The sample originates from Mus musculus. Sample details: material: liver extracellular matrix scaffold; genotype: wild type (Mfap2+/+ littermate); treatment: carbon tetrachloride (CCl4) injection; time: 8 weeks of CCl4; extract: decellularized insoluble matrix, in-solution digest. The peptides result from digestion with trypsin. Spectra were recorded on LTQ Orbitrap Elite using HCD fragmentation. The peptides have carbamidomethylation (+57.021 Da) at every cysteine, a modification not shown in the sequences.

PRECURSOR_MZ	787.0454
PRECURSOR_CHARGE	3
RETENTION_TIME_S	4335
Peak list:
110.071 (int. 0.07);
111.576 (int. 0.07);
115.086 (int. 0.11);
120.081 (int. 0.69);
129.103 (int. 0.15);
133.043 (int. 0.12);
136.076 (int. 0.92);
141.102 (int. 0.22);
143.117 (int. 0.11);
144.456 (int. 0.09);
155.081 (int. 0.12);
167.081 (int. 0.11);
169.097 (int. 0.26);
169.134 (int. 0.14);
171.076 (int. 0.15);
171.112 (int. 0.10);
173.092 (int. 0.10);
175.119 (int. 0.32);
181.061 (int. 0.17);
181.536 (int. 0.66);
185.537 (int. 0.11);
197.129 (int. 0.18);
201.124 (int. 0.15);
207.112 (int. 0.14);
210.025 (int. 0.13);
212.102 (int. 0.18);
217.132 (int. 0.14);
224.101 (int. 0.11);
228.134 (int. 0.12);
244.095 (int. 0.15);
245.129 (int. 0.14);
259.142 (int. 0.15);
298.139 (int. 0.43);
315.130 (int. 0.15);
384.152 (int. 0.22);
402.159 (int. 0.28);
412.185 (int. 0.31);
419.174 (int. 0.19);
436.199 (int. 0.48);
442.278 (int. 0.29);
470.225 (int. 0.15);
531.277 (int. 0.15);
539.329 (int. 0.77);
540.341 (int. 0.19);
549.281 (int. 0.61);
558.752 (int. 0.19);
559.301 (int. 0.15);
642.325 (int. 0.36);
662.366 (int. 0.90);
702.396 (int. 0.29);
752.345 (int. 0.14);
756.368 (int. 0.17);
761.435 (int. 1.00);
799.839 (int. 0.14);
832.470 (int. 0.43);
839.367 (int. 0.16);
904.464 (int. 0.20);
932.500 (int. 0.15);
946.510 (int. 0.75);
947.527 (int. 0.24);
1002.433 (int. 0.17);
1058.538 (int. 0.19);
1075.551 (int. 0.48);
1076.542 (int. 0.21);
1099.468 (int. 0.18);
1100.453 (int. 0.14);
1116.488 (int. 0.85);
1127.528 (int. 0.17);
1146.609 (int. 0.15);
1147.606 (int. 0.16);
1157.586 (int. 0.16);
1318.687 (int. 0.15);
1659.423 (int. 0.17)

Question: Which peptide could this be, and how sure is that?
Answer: FPVFNM[Oxidation]SYNPAENAVLLCTR
Match confidence: near certain
Alternative assignments: none

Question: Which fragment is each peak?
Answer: y1 = 175.119; y3 = 436.199; y4 = 549.281; y5 = 662.366; y6 = 761.435; y7 = 832.470; y8 = 946.510; y9 = 1075.551; y10 = 1146.609; b2 = 245.129; b6 = 752.345; b7 = 839.367; b8 = 1002.433; b9 = 1116.488; y2-NH3 = 259.142; y3-NH3 = 419.174; y4-H2O = 531.277; y9-NH3 = 1058.538; b9-NH3 = 1099.468; a2 = 217.132; PA-CO internal = 141.102; AV-CO internal = 143.117; PA internal = 169.097; PV-CO internal = 169.134; AV internal = 171.112; PV internal = 197.129; NP internal = 212.102; EN internal = 244.095; PAE internal = 298.139; AEN internal = 315.130; NPAE internal = 412.185; immonium F = 120.081; immonium C(cam) = 133.043; immonium Y = 136.076; y10 13C = 1147.606

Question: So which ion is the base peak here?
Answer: The peak at m/z 761.435 is assigned to y6, which represents the last 6 residues (VLLCTR), charge 1+.

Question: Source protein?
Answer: Coatomer subunit alpha (Copa, Q8CIE6), residues 363 to 382.

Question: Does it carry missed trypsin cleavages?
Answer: None.